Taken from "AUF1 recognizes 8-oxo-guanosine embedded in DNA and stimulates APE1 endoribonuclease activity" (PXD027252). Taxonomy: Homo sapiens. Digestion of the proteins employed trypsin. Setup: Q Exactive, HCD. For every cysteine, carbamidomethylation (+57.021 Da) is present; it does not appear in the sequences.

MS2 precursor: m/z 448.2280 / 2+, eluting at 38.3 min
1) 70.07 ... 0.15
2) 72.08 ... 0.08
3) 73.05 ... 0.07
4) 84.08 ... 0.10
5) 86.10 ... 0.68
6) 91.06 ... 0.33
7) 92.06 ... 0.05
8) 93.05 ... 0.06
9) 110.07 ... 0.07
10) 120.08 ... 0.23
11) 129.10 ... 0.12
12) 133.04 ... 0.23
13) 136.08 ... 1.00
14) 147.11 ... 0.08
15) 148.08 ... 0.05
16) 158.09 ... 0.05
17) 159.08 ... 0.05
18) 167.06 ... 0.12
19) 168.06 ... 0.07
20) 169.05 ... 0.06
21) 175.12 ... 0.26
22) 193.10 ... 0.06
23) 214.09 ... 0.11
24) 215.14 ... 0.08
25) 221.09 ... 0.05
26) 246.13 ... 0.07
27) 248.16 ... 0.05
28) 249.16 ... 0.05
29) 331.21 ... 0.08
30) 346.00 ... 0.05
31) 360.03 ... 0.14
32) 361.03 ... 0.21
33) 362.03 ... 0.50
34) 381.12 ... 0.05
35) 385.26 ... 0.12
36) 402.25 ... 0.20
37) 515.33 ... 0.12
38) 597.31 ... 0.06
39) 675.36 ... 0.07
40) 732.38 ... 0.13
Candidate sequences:
1. YGCLAGVR	99%
Elemental formula: C38H62N12O11S | Precursor error: +3.7 ppm | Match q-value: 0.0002 | Species: Homo sapiens | Observed mass: 894.441 Da | Order taken from the database: G6-V7
What each peak is:
* 72.08 = imm V
* 86.10 = imm L/I
* 133.04 = imm C(cam)
* 136.08 = imm Y
* 158.09 = y1-NH3+
* 175.12 = y1+
* 193.10 = a2+
* 221.09 = b2+
* 331.21 = y3+
* 381.12 = b3+
* 402.25 = y4+
* 515.33 = y5+
* 675.36 = y6+
* 732.38 = y7+